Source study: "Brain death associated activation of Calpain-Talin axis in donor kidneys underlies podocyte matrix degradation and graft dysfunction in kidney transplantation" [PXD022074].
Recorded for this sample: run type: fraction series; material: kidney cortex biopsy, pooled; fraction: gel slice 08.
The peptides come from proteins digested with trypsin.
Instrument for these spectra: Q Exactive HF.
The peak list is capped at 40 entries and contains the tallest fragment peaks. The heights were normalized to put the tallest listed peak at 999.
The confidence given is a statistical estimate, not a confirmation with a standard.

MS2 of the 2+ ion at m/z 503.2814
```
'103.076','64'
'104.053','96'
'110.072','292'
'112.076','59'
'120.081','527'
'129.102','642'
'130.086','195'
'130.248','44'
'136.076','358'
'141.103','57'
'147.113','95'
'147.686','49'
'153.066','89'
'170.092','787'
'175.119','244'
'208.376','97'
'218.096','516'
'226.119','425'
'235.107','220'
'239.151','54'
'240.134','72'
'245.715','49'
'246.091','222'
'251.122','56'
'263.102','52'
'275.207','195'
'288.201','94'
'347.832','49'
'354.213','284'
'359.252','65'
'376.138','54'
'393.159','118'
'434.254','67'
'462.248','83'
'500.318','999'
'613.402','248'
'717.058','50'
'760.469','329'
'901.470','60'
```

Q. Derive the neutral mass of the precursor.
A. 1004.548 Da, the result of (m/z minus 1.00728) times 2.

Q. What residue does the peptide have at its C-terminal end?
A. Lysine [K].

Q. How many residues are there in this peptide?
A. 8 amino acid residues.

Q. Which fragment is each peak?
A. y1 at 147.11; y2 at 275.21; y4 at 500.32; y5 at 613.40; y6 at 760.47; b2 at 246.09; b3 at 393.16; y1-H2O at 129.10; y1-NH3 at 130.09; a2 at 218.10; internal PQ at 226.12; internal PQK at 354.21; immonium M at 104.05; immonium F at 120.08

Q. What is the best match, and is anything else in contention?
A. NMFLPQKK, probability 0.99

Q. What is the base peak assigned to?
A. m/z 500.318 is assigned as y4, that is, the last 4 residues (PQKK), charge 1+.

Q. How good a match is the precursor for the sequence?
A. Theoretical m/z 503.2811; mass error +0.5 ppm.

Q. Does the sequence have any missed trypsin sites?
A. 1: after K7.